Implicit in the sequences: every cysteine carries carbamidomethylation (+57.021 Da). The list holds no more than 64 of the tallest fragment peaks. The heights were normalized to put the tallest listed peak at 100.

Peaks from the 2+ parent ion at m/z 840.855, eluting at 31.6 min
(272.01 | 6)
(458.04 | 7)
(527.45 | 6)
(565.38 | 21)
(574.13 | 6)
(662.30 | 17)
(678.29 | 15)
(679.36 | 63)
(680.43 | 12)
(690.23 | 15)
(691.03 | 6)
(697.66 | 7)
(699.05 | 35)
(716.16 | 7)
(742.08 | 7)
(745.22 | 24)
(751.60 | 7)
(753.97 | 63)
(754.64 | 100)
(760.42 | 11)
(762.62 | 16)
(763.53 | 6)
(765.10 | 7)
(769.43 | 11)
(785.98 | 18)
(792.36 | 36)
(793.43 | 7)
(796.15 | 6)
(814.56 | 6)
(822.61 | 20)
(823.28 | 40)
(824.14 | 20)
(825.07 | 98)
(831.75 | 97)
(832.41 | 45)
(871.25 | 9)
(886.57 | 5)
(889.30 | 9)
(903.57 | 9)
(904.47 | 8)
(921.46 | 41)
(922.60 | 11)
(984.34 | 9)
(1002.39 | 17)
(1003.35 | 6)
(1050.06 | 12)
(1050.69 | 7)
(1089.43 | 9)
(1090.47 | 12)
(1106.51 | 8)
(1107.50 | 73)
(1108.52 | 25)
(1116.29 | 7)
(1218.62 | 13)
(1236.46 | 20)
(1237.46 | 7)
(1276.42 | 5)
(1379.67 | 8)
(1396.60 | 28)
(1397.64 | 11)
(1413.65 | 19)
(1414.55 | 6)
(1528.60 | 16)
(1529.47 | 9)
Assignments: 831.75 (p-H2O²⁺), 1107.50 (y(9)), 679.36 (y(5)), 753.97 (y(12)-H2O²⁺), 921.46 (y(7)), 792.36 (y(6)), 699.05 (y(11)²⁺), 1396.60 (y(11)), 1108.52 (y(9) 13C), 565.38 (y(4)), 1236.46 (y(10)), 1413.65 (b(12)), 1002.39 (b(9)), 662.30 (y(5)-NH3), 1528.60 (b(13)), 1218.62 (y(10)-H2O), 680.43 (y(5) 13C), 1090.47 (y(9)-NH3), 922.60 (y(7) 13C), 1397.64 (y(11) 13C), 760.42 (b(7)), 1529.47 (b(13) 13C), 1089.43 (y(9)-H2O), 984.34 (b(9)-H2O), 889.30 (b(8)), 1379.67 (y(11)-NH3), 793.43 (y(6) 13C), 1237.46 (y(10) 13C), 1414.55 (b(12) 13C), 1003.35 (b(9) 13C), 574.13 (b(5)), 1276.42 (b(11))
Call: GVQCEGEEINCHDK[Label:13C(6)]
Reliability: 0.99
Next best: none
Calculated monoisotopic mass: 1679.6975 Da; Share of listed intensity explained: 56%; Cleavages seen: 10 of 13; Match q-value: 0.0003; Protein: Non-SMC condensin I complex, subunit G (Ncapg, E9PWG6); Location: 662-675; Organism: Mus musculus; Order taken from the database: G1-Q3, G6-E7

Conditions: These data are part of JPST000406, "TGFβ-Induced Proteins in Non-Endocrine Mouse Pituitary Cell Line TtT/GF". Origin (species): Mus musculus. Conditions of this sample: strain: TtT/GF; material: cultured cells; silac mix: vehicle (light) and SB431542 TGFβ receptor I inhibitor (heavy); fraction: fraction 3. Cleavage enzyme: trypsin. Analysis was carried out on LTQ Orbitrap. Low-resolution MS/MS; allow 0.5 m/z on fragment masses.